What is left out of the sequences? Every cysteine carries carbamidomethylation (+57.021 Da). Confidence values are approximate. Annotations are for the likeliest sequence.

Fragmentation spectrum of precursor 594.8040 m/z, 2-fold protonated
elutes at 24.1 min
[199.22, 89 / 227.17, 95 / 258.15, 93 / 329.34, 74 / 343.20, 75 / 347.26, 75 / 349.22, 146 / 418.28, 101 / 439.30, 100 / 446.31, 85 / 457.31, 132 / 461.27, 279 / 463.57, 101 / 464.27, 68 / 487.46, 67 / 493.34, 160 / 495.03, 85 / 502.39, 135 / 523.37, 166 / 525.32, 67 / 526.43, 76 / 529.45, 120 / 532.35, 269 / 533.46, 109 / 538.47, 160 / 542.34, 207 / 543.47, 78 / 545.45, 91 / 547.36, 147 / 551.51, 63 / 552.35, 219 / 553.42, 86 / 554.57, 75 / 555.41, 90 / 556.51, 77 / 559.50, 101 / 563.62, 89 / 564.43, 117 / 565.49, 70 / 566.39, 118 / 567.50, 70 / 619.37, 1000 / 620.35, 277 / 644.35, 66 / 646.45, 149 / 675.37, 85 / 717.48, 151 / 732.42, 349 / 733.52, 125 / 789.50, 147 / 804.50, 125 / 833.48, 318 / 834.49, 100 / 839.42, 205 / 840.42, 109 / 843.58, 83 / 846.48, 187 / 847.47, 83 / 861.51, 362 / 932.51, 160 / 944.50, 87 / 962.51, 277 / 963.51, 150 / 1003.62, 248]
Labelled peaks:
461.27 y_4+
532.35 y_5+ +A
619.37 y_6+ +S
732.42 y_7+ +I
789.50 y_8+ +G
846.48 y_9+ +G
538.47 y_12++ +GGD
343.20 b_4+
457.31 b_6+ +GG
944.50 y_10-NH3+
439.30 b_6-H2O+
552.35 b_7-H2O+
542.34 a_7+
533.46 y_5+ 13C
553.42 b_7-H2O+ 13C
620.35 y_6+ 13C
733.52 y_7+ 13C
847.47 y_9+ 13C
Possible sequences:
1) LGGDGGISASAQR - secure
Modified residues: none
Molecular formula: C47H81N17O19
Monoisotopic mass: 1187.5895 Da
Error: +3.3 ppm
Share of listed intensity explained: 41%
Bond coverage: 7 of 12
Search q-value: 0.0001
Observed mass: 1187.593 Da
Residues whose order the peaks leave open: G2-D4, S10-R13

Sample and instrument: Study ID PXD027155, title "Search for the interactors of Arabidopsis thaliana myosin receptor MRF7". Derived from Arabidopsis thaliana. Enzyme: trypsin. Instrument: LTQ Orbitrap Velos; fragmentation: CID. MS2 resolution: low (0.5 m/z tolerance).